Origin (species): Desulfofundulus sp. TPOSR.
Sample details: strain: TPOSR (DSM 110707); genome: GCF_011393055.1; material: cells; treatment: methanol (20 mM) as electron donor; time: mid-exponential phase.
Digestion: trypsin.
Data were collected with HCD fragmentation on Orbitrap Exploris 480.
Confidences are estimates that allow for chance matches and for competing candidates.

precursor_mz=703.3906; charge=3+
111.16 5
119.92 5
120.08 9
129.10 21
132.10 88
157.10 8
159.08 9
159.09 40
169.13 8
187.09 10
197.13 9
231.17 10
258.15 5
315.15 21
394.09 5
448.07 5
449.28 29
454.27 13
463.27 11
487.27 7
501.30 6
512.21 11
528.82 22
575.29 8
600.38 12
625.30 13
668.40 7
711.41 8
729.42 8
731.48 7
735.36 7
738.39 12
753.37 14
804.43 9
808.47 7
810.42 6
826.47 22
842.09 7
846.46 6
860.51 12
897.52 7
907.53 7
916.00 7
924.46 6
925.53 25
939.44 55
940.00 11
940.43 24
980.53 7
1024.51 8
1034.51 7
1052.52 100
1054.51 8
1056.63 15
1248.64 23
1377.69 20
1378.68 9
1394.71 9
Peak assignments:
  132.10 y(1)
  231.17 y(2)
  731.48 y(7)
  860.51 y(8)
  1056.63 y(10)
  528.82 y(10)^2
  897.52 y(17)^2
  315.15 b(3)
  753.37 b(7)
  939.44 b(9)
  1052.52 b(10)
  575.29 b(11)^2
  1248.64 b(12)
  1377.69 b(13)
  735.36 b(7)-18
  1034.51 b(10)-18
  980.53 b(19)-17^2
  129.10 int. GV-28
  157.10 int. GV
  159.08 int. TG
  169.13 int. PV-28
  197.13 int. PV
  258.15 int. EK
  454.27 int. PVEK
  159.09 Imm-W
Likeliest peptide: GAWLSTHGELPVEKTLTGVL [strong, 90%]
Chemical formula: C96H154N24O29
Monoisotopic mass: 2107.1314 Da
Error: +8.8 ppm
Matched intensity: 62%
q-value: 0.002
Specificity: one end was not made by the enzyme
Residues the ladder does not order: G1-W3, L4-H7, G8-E9, K14-G18